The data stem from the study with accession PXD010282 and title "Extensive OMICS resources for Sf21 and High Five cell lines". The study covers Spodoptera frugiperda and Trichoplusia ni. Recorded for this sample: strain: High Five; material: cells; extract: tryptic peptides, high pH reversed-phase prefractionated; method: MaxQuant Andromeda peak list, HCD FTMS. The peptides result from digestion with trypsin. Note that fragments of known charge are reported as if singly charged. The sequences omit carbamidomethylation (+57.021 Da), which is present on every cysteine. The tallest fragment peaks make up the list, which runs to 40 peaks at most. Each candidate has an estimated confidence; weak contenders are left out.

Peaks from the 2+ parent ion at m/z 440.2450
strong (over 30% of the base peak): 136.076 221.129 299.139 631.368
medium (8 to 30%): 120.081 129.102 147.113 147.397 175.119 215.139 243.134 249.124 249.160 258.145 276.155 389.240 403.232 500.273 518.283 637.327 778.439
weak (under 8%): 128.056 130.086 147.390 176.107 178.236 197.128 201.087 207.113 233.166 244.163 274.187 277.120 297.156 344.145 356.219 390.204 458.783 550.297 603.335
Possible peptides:
#1 TFIELEK | 99%
Formula: C41H66N8O13; Calculated mass: 878.4749 Da; Mass error: +0.6 ppm; Share of listed intensity explained: 67%; Bonds covered: 6 of 6; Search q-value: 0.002; Source protein: DNA repair protein complementing XP-C cells homolog (LOC113508369, A0A7E5X1V4); Residues: 169-175; Residues whose order the peaks leave open: none
Ions assigned: 221.129: a2, 631.368: y5, 120.081: immonium F, 518.283: y4, 243.134: int IE, 389.240: y3, 215.139: int IE-28, 147.113: y1, 129.102: y1-18, 276.155: y2, 500.273: y4-18, 249.124: b2, 258.145: y2-18, 778.439: y6, 356.219: int IEL, 390.204: int FIE, 130.086: y1-17